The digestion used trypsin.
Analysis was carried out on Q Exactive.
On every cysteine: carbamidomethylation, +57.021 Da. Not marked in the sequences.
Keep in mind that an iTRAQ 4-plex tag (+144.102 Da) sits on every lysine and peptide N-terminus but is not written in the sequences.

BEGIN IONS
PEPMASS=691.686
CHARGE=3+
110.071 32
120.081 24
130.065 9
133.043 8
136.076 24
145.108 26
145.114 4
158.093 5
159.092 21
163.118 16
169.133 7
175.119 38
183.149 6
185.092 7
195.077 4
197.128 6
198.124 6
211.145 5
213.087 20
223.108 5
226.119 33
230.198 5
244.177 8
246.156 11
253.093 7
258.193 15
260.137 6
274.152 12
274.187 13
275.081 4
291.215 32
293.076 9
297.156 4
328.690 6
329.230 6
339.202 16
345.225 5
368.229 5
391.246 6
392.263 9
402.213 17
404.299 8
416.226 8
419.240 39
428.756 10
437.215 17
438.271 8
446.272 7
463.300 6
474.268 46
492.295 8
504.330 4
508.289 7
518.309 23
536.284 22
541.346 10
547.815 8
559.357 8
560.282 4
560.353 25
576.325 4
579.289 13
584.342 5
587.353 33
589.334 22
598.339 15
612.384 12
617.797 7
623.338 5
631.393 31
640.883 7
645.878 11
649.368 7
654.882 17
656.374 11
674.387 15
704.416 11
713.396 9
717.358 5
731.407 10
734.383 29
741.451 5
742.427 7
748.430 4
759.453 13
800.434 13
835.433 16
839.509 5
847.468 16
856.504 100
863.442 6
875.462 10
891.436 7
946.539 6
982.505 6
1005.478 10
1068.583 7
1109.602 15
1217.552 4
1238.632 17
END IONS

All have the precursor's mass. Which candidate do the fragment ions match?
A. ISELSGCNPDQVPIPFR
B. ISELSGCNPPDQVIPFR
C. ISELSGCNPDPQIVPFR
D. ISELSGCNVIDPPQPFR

Answer: C, ISELSGCNPDPQIVPFR. In terms of matched b and y ions, the counts are 14 for A, 13 for B, 17 for C and 12 for D.

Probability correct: 0.99
Peaks accounted for: 856.504 -> y7+, 474.268 -> b3+, 419.240 -> y3+, 175.119 -> y1+, 587.353 -> b4+, 631.393 -> y5+, 145.108 -> whole tag, 120.081 -> imm F, 518.309 -> y4+, 402.213 -> y3-NH3+, 339.202 -> int. PQI, 258.193 -> b1+, 674.387 -> b5+, 759.453 -> y6+, 656.374 -> b5-H2O+, 428.756 -> y7++, 1005.478 -> b8+, 731.407 -> b6+, 713.396 -> b6-H2O+, 559.357 -> a4+, 133.043 -> imm C(cam), 438.271 -> int. PQIV, 742.427 -> y6-NH3+, 1068.583 -> y9+, 446.272 -> a3+, 891.436 -> b7+, 863.442 -> a7+, 230.198 -> a1+, 345.225 -> b2+, 158.093 -> y1-NH3+, 1217.552 -> b10+